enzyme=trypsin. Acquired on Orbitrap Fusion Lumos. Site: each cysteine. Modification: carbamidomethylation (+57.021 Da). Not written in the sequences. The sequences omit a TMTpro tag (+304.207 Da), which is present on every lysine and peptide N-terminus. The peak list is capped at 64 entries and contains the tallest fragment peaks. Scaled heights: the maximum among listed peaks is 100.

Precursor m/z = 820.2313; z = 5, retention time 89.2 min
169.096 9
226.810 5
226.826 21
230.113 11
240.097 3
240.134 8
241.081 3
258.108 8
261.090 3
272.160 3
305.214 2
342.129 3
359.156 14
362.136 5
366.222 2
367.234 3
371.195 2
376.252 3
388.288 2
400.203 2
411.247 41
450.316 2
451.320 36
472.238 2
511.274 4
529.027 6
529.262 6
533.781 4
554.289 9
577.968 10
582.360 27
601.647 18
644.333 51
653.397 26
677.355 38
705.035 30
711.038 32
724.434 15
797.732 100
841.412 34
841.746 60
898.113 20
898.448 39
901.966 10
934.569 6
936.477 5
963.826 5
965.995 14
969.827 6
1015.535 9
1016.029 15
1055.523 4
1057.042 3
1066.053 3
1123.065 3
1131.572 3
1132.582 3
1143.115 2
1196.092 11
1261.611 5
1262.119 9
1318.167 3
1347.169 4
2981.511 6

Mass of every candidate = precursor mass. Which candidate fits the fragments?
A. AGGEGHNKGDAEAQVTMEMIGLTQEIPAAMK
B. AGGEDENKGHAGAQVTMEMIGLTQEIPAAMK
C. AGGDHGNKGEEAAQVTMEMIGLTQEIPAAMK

Chosen: C (AGGDHGNKGEEAAQVTMEMIGLTQEIPAAMK). Ion matches (b and y): 24 for A, 23 for B and 26 for C.

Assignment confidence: firm, 99%
Labelled peaks: 451.320 y1 | 582.360 y2 | 653.397 y3 | 724.434 y4 | 411.247 y5^2 | 934.569 y6 | 376.252 b1 | 400.203 b6^2 | 511.274 b10^3 | 554.289 b11^3 | 577.968 b12^3 | 901.966 b13^2 | 601.647 b13^3 | 965.995 b14^2 | 644.333 b14^3 | 1015.535 b15^2 | 677.355 b15^3 | 1066.053 b16^2 | 711.038 b16^3 | 1131.572 b17^2 | 1196.092 b18^2 | 797.732 b18^3 | 1261.611 b19^2 | 841.412 b19^3 | 1318.167 b20^2 | 898.113 b21^3 | 1057.042 b16-H2O^2 | 1123.065 b17-NH3^2 | 169.096 int(PA) | 230.113 int(TQ) | 240.097 int(QE-H2O) | 240.134 int(PAA) | 258.108 int(QE) | 261.090 int(ME) | 272.160 int(GLT) | 359.156 int(TQE) | 362.136 int(TME) | 371.195 int(QEI) | 472.238 int(LTQE) | 305.214 tag ion | 841.746 b19^3 M+1 | 898.448 b21^3 M+1 | 1016.029 b15^2 M+1 | 1262.119 b19^2 M+1